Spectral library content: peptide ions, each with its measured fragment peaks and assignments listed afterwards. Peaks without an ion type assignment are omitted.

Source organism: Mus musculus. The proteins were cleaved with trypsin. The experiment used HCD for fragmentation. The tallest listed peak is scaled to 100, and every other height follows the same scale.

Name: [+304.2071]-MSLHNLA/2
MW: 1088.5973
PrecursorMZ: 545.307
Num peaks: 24
200.139 16 int NL-CO
203.139 2 y2
228.134 9 int NL
252.109 9 int HN
300.156 1 y3-NH3
317.182 1 y3
365.194 3 int LHN
387.219 58 b4++
435.234 2 b5-H2O++
436.256 5 b1
437.214 6 y4-NH3
444.241 100 b5++
454.241 5 y4
492.270 2 b6-NH3++
500.783 19 b6++
505.278 3 b2-H2O
523.288 20 b2
536.300 3 precursor-H2O++
536.793 17 precursor-NH3++
608.376 11 a3
618.362 8 b3-H2O
636.372 79 b3
745.436 7 a4
773.430 13 b4
Confidence in the match: 0.99